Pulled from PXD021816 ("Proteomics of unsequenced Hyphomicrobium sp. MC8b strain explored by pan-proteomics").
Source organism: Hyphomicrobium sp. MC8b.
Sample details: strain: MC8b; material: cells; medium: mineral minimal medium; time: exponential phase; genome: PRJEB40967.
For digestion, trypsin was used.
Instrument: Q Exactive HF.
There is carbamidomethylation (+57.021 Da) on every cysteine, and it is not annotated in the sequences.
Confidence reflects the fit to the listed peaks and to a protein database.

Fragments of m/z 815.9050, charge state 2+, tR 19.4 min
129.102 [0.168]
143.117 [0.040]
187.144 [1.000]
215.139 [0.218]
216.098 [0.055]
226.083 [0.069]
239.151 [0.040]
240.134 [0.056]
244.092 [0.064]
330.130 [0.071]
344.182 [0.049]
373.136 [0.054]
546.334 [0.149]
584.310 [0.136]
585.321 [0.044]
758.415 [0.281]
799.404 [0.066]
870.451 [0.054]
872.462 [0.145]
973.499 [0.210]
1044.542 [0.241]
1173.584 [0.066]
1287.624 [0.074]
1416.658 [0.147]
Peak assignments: 187.14 [a2], 1044.54 [y10], 215.14 [b2], 973.50 [y9], 1416.66 [y13], 1287.62 [y12], 226.08 [internal EN-H2O], 1173.58 [y11], 244.09 [internal EN], 216.10 [internal EN-CO], 373.14 [internal ENE], 344.18 [b3]
Proposed peptide: TIENEASNPDRTKVG
Confidence: fairly confident
Alternative assignments: none
Modifications: none
Elemental formula: C66H111N21O27
Theoretical neutral mass: 1629.7958 Da
Matched intensity: 64%
Backbone bonds with an ion: 5 of 14
Protein: Sec-independent protein translocase protein TatA (tatA, N0B3J9)
Location: 55-69
Observed mass: 1629.795 Da
Residues the ladder does not order: T1-I2, S7-G15